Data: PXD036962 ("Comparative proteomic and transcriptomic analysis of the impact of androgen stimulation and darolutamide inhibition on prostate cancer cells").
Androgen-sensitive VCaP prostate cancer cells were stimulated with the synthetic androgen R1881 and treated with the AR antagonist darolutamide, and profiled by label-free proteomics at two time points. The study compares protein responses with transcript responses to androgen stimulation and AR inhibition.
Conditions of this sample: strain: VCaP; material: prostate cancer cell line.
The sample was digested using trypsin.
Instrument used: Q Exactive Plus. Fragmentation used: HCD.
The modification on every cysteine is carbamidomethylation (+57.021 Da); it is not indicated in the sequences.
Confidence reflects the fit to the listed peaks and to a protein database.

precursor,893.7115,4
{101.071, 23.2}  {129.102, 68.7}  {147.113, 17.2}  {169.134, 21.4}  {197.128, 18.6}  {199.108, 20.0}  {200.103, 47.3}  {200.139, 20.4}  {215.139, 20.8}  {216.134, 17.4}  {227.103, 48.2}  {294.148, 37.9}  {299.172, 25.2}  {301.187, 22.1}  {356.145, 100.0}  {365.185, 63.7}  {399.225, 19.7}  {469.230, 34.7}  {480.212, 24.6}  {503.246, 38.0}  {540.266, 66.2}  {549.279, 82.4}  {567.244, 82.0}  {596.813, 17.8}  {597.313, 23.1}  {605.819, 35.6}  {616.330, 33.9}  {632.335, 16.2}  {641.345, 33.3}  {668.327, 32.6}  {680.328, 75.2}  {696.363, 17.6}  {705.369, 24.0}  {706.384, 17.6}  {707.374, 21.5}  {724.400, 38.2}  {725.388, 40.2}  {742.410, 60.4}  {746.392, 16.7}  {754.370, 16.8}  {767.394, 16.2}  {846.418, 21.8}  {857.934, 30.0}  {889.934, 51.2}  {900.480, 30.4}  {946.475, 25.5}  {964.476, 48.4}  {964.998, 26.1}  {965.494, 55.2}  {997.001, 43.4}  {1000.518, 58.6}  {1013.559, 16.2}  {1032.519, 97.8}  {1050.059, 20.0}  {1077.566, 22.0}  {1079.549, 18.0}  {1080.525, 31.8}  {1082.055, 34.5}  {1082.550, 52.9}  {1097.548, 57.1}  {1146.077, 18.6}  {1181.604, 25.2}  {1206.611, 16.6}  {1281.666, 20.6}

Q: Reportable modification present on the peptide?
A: Yes. To report: oxidation on M33.

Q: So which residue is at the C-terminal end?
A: Lysine, i.e. K.

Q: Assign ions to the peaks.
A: 147.113: y1+ +K, 294.148: y2+ +M[Oxidation], 365.185: y3+ +A, 480.212: y4+ +D, 567.244: y5+ +S, 680.328: y6+ +I, 964.476: y9+ +GNI, 1077.566: y10+ +I, 1206.611: y11+ +E, 846.418: y16++, 889.934: y17++ +S, 946.475: y18++ +I, 997.001: y19++ +T, 1032.519: y20++ +A, 1082.055: y21++ +V, 1146.077: y22++ +Q, 1181.604: y23++ +A, 742.410: b7+, 1097.548: b10+ +PEE, 549.279: b10++, 605.819: b11++ +I, 1281.666: b12+ +A, 641.345: b12++, 705.369: b13++ +Q, 129.102: y1-H2O+, 301.187: y3-CH4SO+, 503.246: y5-CH4SO+, 616.330: y6-CH4SO+, 900.480: y9-CH4SO+, 1013.559: y10-CH4SO+, 857.934: y17-CH4SO++, 964.998: y19-CH4SO++, 1000.518: y20-CH4SO++, 1050.059: y21-CH4SO++, 724.400: b7-H2O+, 725.388: b7-NH3+, 1080.525: b10-NH3+, 596.813: b11-H2O++, 597.313: b11-NH3++, 632.335: b12-H2O++, 696.363: b13-H2O++, 746.392: b14-NH3++, 101.071: a1+, 169.134: internal-PV-CO, 197.128: internal-PV, 199.108: internal-TP, 200.103: internal-AQ, 215.139: internal-TI, 216.134: internal-SK, 227.103: internal-PE, 299.172: internal-AQV, 356.145: internal-PEE, 399.225: internal-PVTT, 469.230: internal-PEEI, 540.266: internal-PEEIA, 668.327: internal-PEEIAQ, 965.494: y19-CH4SO++ M+1, 1082.550: y21++ M+1

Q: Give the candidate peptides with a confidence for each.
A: QSKPVTTPEEIAQVATISANGDKEIGNIISDAM[Oxidation]K (confident)

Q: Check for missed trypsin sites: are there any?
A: 1; cleavage was missed after K23.